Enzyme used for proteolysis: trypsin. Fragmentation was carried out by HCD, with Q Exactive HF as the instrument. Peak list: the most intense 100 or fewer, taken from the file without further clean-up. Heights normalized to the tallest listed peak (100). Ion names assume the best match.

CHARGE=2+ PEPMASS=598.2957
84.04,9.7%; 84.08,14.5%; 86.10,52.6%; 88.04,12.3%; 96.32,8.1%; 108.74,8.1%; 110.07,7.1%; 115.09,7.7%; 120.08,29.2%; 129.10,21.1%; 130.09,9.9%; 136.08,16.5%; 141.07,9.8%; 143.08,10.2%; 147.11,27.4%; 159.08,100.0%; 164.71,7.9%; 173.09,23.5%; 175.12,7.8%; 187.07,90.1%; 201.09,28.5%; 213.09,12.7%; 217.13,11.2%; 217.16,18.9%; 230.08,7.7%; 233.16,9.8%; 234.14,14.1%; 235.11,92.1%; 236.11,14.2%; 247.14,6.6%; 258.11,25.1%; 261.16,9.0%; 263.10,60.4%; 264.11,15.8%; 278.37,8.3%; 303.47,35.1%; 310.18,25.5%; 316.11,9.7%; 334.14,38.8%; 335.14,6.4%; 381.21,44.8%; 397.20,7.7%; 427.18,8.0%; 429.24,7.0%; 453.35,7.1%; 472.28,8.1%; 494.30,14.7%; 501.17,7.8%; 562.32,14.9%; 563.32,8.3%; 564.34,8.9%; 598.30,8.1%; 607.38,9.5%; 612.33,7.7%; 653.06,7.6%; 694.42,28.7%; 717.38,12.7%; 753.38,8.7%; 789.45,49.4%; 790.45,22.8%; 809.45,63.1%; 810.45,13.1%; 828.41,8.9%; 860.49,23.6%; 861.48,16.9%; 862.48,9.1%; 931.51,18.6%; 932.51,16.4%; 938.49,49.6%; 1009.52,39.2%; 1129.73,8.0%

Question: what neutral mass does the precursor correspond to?
Result 1194.577 Da; calc: (m/z − 1.00728) × 2.

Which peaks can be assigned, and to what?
[(147.11, "y1"), (310.18, "y2"), (381.21, "y3"), (494.30, "y4"), (607.38, "y5"), (694.42, "y6"), (809.45, "y7"), (938.49, "y8"), (1009.52, "y9"), (187.07, "b2"), (258.11, "b3"), (129.10, "y1-18"), (130.09, "y1-17"), (88.04, "a1"), (159.08, "a2"), (115.09, "internal-AA-28"), (143.08, "internal-AA"), (173.09, "internal-AE-28"), (201.09, "internal-AE"), (235.11, "internal-AY"), (316.11, "internal-AEN(+0.98)"), (84.04, "imm. E-18"), (84.08, "imm. K-17"), (86.10, "imm. L/I"), (136.08, "imm. Y"), (236.11, "internal-AY 13C"), (810.45, "y7 13C")]

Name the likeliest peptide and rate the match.
DAAEN(+0.98)SLIAYK (confidence 0.99)

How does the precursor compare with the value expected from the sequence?
We calculate m/z 598.2957, so the error is 0.0 ppm.

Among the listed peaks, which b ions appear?
b2 and b3.

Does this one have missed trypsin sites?
It has none.